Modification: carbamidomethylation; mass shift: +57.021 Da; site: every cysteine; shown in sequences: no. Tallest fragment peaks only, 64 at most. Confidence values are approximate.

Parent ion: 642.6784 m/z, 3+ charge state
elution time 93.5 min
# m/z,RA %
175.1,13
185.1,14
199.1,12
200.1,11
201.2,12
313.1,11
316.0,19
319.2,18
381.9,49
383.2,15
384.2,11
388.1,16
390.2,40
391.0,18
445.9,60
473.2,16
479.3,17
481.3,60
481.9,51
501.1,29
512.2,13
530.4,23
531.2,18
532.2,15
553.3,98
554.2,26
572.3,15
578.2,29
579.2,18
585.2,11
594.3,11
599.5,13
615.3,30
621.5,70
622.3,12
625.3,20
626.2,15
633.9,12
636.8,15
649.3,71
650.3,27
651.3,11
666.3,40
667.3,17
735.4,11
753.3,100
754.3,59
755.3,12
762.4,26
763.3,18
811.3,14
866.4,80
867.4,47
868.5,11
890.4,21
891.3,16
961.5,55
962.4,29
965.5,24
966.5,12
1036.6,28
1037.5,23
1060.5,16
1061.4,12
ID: P[Oxidation]AMYVAIQAVLSLYASGR (tentative) or PAM[Oxidation]YVAIQAVLSLYASGR (doubtful)
Same sequence; the site is what is uncertain.
Neutral mass: 1925.013 Da
Fragment assignments (top candidate): 175.1 [y1+] | 319.2 [y3+] | 390.2 [y4+] | 553.3 [y5+] | 666.3 [y6+] | 753.3 [y7+] | 866.4 [y8+] | 965.5 [y9+] | 1036.6 [y10+] | 185.1 [b2+] | 316.0 [b3+] | 479.3 [b4+] | 578.2 [b5+] | 649.3 [b6+] | 762.4 [b7+] | 381.9 [b7++] | 890.4 [b8+] | 445.9 [b8++] | 961.5 [b9+] | 481.3 [b9++] | 1060.5 [b10+] | 735.4 [y7-H2O+] | 636.8 [parent-H2O+++] | 554.2 [y5+ isotope] | 650.3 [b6+ isotope] | 667.3 [y6+ isotope] | 754.3 [y7+ isotope] | 867.4 [y8+ isotope] | 962.4 [b9+ isotope] | 966.5 [y9+ isotope] | 1037.5 [y10+ isotope] | 1061.4 [b10+ isotope]

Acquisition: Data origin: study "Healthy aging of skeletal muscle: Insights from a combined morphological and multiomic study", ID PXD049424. The origin of the sample is Homo sapiens. Sample details: material: skeletal muscle biopsy; clinical group: healthy (no neuromuscular disorder); extract: whole tissue protein lysate, tryptic digest. Cleavage enzyme: trypsin. Acquired on Orbitrap Fusion Lumos with HCD. The fragment scans are low resolution (about ±0.5 m/z).